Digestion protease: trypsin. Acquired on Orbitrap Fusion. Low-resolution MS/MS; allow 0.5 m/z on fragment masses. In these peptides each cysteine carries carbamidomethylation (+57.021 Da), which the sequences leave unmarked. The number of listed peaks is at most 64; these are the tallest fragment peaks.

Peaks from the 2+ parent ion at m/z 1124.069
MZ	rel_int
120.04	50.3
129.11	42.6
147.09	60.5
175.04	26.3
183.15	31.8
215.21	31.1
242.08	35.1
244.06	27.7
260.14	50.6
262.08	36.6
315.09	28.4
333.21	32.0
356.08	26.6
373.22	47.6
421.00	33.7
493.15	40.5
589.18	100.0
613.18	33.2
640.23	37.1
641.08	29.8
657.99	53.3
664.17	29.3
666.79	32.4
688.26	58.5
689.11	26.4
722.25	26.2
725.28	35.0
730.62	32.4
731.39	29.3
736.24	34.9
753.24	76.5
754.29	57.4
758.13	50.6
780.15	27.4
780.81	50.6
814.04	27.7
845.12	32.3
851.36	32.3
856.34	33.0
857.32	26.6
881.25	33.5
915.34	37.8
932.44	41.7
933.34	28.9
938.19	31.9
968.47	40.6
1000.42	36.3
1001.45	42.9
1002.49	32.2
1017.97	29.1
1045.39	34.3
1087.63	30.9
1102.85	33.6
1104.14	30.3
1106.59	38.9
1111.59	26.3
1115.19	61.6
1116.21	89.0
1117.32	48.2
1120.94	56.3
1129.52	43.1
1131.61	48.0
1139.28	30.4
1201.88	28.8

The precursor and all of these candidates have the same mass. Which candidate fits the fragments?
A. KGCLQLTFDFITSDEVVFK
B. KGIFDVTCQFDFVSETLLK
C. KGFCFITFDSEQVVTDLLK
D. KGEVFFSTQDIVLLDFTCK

(C)
The counts of b and y ions that match are 3 for A, 5 for B, 17 for C and 3 for D.

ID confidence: very strong
Peak identities: Imm-F 120.04, y1 147.09, y2-H2O 242.08, y2 260.14, b3-H2O 315.09, b3 333.21, y3 373.22, b4 493.15, y5 589.18, b5 640.23, y6 688.26, y6 M+1 689.11, b6-NH3 736.24, b6 753.24, y8 915.34, b8 1001.45, b8 M+1 1002.49, parent-H2O++ 1115.19, y10 1131.61